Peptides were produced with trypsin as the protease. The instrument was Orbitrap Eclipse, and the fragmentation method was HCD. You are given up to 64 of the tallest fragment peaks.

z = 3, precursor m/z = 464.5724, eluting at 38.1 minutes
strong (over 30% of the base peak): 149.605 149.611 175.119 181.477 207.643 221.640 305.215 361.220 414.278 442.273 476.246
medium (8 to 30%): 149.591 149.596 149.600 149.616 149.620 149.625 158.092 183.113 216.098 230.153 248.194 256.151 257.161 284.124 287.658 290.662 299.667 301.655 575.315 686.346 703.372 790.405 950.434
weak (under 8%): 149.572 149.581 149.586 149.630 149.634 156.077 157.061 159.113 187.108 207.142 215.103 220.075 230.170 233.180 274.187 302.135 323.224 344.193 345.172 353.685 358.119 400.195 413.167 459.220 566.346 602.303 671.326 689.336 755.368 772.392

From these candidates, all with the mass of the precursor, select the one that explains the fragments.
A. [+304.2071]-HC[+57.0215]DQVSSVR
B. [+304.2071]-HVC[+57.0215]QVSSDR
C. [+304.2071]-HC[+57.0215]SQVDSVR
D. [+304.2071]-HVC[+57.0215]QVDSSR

C, peptide [+304.2071]-HC[+57.0215]SQVDSVR. Counting the matched b and y ions gives 9 for A, 4 for B, 14 for C and 4 for D.

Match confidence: confident, 99%
What each peak is: 158.09 (y1-NH3), 159.11 (int(SV-CO)), 175.12 (y1), 187.11 (int(SV)), 215.10 (int(VD)), 216.10 (int(SQ)), 221.64 (b1 2+), 257.16 (y2-NH3), 274.19 (y2), 284.12 (int(VDS-H2O)), 301.66 (b2 2+), 302.14 (int(VDS)), 305.22 (whole tag), 344.19 (y3-NH3), 345.17 (b3 2+), 361.22 (y3), 400.20 (b4-H2O 2+), 414.28 (a1), 442.27 (b1), 459.22 (y4-NH3), 476.25 (y4), 575.32 (y5), 602.30 (b2), 671.33 (b3-H2O), 686.35 (y6-NH3), 689.34 (b3), 703.37 (y6), 772.39 (y7-H2O), 790.41 (y7), 950.43 (y8)